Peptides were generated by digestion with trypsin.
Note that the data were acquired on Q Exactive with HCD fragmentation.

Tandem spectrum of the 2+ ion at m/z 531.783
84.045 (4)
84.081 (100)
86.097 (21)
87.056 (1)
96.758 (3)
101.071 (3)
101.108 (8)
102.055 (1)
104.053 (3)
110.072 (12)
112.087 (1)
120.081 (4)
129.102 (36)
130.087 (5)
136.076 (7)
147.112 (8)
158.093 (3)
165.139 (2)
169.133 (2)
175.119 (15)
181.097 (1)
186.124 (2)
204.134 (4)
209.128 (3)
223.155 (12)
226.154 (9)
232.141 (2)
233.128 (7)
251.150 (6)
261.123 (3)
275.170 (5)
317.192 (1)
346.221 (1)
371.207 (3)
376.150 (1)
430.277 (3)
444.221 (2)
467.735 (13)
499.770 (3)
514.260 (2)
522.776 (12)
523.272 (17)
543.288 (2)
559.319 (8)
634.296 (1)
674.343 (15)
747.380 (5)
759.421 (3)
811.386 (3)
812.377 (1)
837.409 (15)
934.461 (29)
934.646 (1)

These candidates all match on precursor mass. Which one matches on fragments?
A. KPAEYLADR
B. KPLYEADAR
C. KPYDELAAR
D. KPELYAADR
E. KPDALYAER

KPYDELAAR, candidate C. Matched fragment ions of the b and y series: 5 for A, 5 for B, 9 for C, 5 for D and 5 for E.

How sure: firm
Labelled peaks: 84.045 = E-H2O immonium, 84.081 = K-NH3 immonium, 86.097 = L/I immonium, 101.108 = a(1), 102.055 = E immonium, 112.087 = R-NH3 immonium, 136.076 = Y immonium, 158.093 = y(1)-NH3, 175.119 = y(1), 209.128 = b(2)-NH3, 226.154 = b(2), 233.128 = internal PY-CO, 261.123 = internal PY, 317.192 = y(3), 371.207 = b(3)-H2O, 376.150 = internal PYD, 430.277 = y(4), 467.735 = y(8)++, 522.776 = prec-H2O++, 523.272 = prec-NH3++, 559.319 = y(5), 674.343 = y(6), 837.409 = y(7), 934.461 = y(8)